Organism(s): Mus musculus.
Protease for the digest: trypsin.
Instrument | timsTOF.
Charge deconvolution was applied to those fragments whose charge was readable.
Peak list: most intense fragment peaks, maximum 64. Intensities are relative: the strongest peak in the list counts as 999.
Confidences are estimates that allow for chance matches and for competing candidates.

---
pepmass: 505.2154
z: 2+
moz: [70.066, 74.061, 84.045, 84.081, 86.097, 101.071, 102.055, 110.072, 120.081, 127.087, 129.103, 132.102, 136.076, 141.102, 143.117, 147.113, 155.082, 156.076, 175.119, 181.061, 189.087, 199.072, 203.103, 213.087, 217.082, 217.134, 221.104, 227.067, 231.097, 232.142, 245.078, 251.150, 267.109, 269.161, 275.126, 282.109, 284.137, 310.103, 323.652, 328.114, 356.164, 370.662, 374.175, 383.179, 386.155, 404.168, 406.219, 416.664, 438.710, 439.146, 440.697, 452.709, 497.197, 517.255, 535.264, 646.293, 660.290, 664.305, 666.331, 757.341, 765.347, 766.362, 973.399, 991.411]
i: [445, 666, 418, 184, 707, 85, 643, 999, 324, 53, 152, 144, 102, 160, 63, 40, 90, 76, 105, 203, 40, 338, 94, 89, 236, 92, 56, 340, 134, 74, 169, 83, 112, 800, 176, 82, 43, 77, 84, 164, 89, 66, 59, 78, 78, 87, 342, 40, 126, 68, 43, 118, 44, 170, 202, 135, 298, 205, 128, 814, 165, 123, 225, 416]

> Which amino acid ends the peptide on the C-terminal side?
L/I, that is, leucine or isoleucine.

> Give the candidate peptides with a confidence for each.
EDTEEHHL [99%]

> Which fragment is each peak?
74.061 → immonium T
84.045 → immonium E-H2O
86.097 → immonium L/I
102.055 → a1
110.072 → immonium H
132.102 → y1
203.103 → TE-CO internal
213.087 → TE-H2O internal
217.082 → a2
227.067 → b2-H2O
231.097 → TE internal
245.078 → b2
251.150 → y2-H2O
267.109 → EH internal
269.161 → y2
275.126 → HH internal
323.652 → y5-H2O(2+)
328.114 → b3-H2O
374.175 → y6-H2O(2+)
383.179 → y6(2+)
386.155 → EHH-H2O internal
404.168 → EHH internal
406.219 → y3
440.697 → y7(2+)
497.197 → TEEH internal
517.255 → y4-H2O
535.264 → y4
646.293 → y5-H2O
664.305 → y5
765.347 → y6

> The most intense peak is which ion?
m/z 110.072: immonium H, the immonium ion of histidine.

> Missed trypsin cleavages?
No, none.